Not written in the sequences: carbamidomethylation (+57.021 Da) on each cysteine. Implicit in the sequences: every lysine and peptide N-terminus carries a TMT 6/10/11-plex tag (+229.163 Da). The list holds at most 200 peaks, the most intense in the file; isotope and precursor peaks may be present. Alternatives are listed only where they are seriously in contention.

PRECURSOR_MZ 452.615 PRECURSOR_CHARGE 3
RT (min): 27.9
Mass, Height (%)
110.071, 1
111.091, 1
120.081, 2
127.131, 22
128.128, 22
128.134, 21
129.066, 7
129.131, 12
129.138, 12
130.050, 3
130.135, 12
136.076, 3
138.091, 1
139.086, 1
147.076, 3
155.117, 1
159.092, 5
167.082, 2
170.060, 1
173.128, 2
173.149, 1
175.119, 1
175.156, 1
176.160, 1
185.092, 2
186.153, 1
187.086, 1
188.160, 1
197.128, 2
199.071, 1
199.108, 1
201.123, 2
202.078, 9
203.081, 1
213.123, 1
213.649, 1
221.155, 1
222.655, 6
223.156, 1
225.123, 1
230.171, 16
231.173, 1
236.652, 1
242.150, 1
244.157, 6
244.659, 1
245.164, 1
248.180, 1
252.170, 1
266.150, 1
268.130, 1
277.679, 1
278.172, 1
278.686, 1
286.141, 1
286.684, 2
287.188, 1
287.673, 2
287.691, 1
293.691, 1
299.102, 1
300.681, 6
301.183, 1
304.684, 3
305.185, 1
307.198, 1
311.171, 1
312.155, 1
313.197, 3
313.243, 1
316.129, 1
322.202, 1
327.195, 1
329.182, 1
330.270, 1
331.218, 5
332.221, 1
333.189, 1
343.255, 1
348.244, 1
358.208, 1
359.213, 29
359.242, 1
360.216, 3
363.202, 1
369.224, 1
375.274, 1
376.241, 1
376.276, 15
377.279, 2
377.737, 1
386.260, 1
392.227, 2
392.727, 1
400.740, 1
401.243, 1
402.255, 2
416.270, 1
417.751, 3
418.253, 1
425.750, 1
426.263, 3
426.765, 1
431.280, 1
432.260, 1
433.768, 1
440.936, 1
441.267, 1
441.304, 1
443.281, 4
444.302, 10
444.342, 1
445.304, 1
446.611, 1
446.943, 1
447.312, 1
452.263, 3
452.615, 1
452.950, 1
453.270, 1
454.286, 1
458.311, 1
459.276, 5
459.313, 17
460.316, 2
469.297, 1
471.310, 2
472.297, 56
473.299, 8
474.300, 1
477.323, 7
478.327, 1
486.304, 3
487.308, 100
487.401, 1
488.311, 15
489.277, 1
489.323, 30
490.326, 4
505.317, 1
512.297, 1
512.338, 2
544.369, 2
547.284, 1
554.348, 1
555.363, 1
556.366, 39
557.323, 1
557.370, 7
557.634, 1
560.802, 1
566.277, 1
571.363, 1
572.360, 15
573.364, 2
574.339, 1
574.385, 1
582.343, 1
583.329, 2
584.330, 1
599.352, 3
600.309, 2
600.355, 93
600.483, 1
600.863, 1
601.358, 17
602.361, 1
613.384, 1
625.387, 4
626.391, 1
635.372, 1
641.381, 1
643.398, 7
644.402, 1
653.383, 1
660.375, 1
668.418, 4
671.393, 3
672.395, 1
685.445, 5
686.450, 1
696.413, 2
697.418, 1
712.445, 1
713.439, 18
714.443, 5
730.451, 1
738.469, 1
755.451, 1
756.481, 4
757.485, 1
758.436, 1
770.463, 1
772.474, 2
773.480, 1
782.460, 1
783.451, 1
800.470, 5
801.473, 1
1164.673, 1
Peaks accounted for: 376.276 y1 +K | 459.313 y2 +T(-18.01) | 556.366 y3 +P | 278.686 y3++ | 643.398 y4 +S | 322.202 y4++ | 756.481 y5 +L | 359.213 b1 +E | 472.297 b2 +I | 600.355 b3 +Q | 713.439 b4 +L | 800.470 b5 +S | 441.304 y2-H2O | 221.155 y2-H2O++ | 625.387 y4-H2O | 313.197 y4-H2O++ | 738.469 y5-H2O | 433.768 y6-H2O++ | 454.286 b2-H2O | 582.343 b3-H2O | 583.329 b3-NH3 | 696.413 b4-NH3 | 782.460 b5-H2O | 783.451 b5-NH3 | 331.218 a1 | 444.302 a2 | 572.360 a3 | 685.445 a4 | 772.474 a5 | 446.611 parent-H2O+++ | 452.615 parent+++ | 167.082 internal SP-H2O | 173.128 internal LS-CO | 185.092 internal SP | 201.123 internal LS | 242.150 internal IQ | 268.130 internal SPT(-18.01) | 311.171 internal QLS-H2O | 329.182 internal QLS | 230.171 cleaved tag | 127.131 reporter | 128.128 reporter | 128.134 reporter | 129.131 reporter | 129.138 reporter | 130.135 reporter | 231.173 cleaved tag 13C | 332.221 a1 13C | 360.216 b1 13C | 377.279 y1 13C | 445.304 a2 13C | 446.943 parent-H2O+++ 13C | 452.950 parent+++ 13C | 460.316 y2 13C | 473.299 b2 13C | 474.300 b2 13C2 | 557.370 y3 13C | 573.364 a3 13C | 584.330 b3-NH3 13C | 601.358 b3 13C | 602.361 b3 13C2 | 626.391 y4-H2O 13C | 644.402 y4 13C | 686.450 a4 13C | 697.418 b4-NH3 13C | 714.443 b4 13C | 757.485 y5 13C | 773.480 a5 13C | 801.473 b5 13C
Top hit: EIQLSPT(-18.01)K (prob. 85%)
Calculated monoisotopic mass: 1354.8226 Da; Share of listed intensity explained: 62%; Cleavages seen: 7 of 7; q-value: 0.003

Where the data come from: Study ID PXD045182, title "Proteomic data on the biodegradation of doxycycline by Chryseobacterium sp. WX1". Source species: Chryseobacterium sp. P567. Recorded for this sample: strain: WX1; material: cells; time: 24 h; medium: doxycycline degradation medium. The protease used was trypsin. These are HCD spectra acquired on Orbitrap Exploris 480.